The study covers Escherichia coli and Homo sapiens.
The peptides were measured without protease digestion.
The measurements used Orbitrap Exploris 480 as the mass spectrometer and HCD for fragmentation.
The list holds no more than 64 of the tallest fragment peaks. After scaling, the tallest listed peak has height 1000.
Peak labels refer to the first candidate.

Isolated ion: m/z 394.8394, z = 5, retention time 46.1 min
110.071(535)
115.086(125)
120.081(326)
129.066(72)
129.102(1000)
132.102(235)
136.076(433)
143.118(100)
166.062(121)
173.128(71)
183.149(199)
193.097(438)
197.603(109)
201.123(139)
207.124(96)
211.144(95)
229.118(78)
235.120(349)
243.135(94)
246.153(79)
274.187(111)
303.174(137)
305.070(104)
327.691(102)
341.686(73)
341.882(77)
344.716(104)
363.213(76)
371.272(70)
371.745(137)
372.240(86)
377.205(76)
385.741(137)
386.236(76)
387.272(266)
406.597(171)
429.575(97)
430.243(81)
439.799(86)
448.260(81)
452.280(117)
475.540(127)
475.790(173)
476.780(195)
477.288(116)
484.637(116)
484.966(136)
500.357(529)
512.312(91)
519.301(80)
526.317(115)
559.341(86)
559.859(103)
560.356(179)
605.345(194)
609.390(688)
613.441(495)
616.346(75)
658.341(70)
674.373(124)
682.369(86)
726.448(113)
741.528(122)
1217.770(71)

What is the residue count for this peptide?
17 amino acid residues.

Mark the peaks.
274.187 -> y2 +RV | 387.272 -> y3 +I | 500.357 -> y4 +I | 613.441 -> y5 +I | 741.528 -> y6 +K | 371.272 -> y6++ | 439.799 -> y7++ +H | 1217.770 -> y10 +PLE | 609.390 -> y10++ | 406.597 -> y10+++ | 452.280 -> y11+++ +H | 726.448 -> y12++ +P | 484.637 -> y12+++ | 560.356 -> y14+++ +KV | 129.066 -> b2 +AG | 519.301 -> b5 +YKV | 616.346 -> b6 +P | 377.205 -> b7++ +H | 448.260 -> int. GYKV | 605.345 -> int. PLEHK | 110.071 -> immonium H | 136.076 -> immonium Y

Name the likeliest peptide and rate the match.
* AGYKVPHPLEHKIIIRV (0.99)

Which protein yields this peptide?
DNA-directed RNA polymerase II subunit RPB11-b2 (POLR2J3, Q9H1A7, Homo sapiens), residues 58 to 74 (shared; other genes: 2).

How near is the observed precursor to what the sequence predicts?
Computed m/z 394.8398, giving -1.0 ppm error.